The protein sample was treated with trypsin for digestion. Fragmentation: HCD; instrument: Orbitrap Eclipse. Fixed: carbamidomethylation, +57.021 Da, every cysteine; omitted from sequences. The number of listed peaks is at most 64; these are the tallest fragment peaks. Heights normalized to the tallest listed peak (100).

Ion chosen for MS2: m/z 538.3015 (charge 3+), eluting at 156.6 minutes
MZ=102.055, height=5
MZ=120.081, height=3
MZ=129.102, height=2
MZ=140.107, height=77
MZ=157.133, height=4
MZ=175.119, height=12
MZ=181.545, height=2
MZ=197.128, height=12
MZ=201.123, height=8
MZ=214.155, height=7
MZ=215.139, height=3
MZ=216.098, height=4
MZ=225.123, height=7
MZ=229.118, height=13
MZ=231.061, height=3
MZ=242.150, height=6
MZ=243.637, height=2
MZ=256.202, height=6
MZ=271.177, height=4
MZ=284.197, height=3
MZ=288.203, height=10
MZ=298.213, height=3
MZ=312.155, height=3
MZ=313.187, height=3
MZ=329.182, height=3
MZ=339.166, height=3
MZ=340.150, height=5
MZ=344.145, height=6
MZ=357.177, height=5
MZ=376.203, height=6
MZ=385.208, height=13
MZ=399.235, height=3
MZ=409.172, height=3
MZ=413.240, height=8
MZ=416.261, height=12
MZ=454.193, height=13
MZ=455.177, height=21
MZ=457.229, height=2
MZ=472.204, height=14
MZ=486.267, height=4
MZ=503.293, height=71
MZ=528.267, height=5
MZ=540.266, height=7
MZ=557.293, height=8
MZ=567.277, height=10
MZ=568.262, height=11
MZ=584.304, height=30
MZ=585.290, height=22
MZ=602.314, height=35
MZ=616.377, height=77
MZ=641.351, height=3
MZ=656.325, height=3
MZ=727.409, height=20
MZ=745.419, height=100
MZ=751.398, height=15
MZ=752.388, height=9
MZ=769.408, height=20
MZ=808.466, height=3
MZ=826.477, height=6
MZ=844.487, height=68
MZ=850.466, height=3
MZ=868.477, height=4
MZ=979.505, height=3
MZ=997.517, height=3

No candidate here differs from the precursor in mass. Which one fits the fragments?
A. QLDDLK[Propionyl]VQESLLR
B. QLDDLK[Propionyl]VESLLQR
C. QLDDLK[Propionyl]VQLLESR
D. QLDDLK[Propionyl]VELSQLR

Candidate D. In terms of matched b and y ions, the counts are 11 for A, 13 for B, 10 for C and 15 for D.

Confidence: 0.90
Annotated peaks:
102.06 → imm. E
175.12 → y1
201.12 → LS internal
214.16 → a2
216.10 → SQ internal
225.12 → b2-NH3
229.12 → LD internal
231.06 → DD internal
242.15 → b2
243.64 → y4-NH3++
256.20 → K[Propionyl]V-CO internal
271.18 → y2-NH3
284.20 → K[Propionyl]V internal
288.20 → y2
298.21 → LK[Propionyl] internal
329.18 → a3
339.17 → b3-H2O
340.15 → b3-NH3
344.15 → LDD internal
357.18 → b3
376.20 → b6-H2O++
385.21 → b6++
399.24 → y3-NH3
413.24 → DLK[Propionyl] internal
416.26 → y3
454.19 → b4-H2O
455.18 → b4-NH3
457.23 → LDDL internal
472.20 → b4
486.27 → y4-NH3
503.29 → y4
528.27 → DDLK[Propionyl] internal
557.29 → a5
567.28 → b5-H2O
568.26 → b5-NH3
585.29 → b5
616.38 → y5
727.41 → y6-H2O
745.42 → y6
751.40 → b6-H2O
752.39 → b6-NH3
769.41 → b6
826.48 → y7-H2O
844.49 → y7
850.47 → b7-H2O
868.48 → b7
979.51 → b8-H2O
997.52 → b8